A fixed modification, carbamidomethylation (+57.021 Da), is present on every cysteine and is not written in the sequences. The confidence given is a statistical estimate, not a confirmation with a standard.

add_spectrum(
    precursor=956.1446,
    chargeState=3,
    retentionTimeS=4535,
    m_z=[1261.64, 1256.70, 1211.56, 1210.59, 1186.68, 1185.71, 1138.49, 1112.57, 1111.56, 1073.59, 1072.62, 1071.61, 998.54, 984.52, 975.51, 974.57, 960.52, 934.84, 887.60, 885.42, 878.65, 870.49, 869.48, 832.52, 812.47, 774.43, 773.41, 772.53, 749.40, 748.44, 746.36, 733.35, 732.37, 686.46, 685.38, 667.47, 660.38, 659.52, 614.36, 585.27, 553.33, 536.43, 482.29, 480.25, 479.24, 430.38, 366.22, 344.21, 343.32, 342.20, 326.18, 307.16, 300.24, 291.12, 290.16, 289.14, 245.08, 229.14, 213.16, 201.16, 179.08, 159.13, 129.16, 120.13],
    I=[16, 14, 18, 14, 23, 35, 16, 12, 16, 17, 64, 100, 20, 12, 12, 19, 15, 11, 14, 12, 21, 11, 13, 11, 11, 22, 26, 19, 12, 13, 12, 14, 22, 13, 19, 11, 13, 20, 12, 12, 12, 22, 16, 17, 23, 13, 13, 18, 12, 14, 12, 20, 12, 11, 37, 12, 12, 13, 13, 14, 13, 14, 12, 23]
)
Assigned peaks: y4 430.38, y6 +TQ 659.52, y7 +L 772.53, y8 +D 887.60, y9 +S 974.57, y10 +P 1071.61, y10++ 536.43, y11 +N 1185.71, y12 +A 1256.70, y17++ 878.65, b3 +IDD 344.21, b5 +LQ 585.27, b8 +GGL 812.47, b9 +W 998.54, b10 +L 1111.56, b3-H2O 326.18, b16-H2O++ 832.52, a2 201.16, a6 614.36, y17-H2O++ or y8-H2O 869.48, Imm-W 159.13, y9 isotope 975.51, y10 isotope 1072.62, b10 isotope 1112.57, y11 isotope 1186.68
Best match: IDDLQGGLWLPDEGTANPSDLTQALAR
Reliability: confident
Modified residues: none
Formula: C124H196N34O44
Explained intensity: 47%
Bonds covered: 13 of 26
From protein: Pyruvate dehydrogenase phosphatase regulatory subunit, mitochondrial-like (A0A913XYU4)
Protein's organism: Exaiptasia diaphana
Observed mass: 2865.412 Da
Order not fixed by the main ion series: I1-D3, L4-Q5, G6-L8, P11-T15, T22-Q23, A24-R27

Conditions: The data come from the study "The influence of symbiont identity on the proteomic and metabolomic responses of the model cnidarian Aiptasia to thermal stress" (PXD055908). The biological material was derived from Exaiptasia diaphana. Sample conditions: material: host tissue fraction (symbionts removed). Cleavage enzyme: trypsin. MS/MS on Orbitrap Fusion Lumos, fragmentation by HCD. Fragment m/z values are accurate only to about 0.5.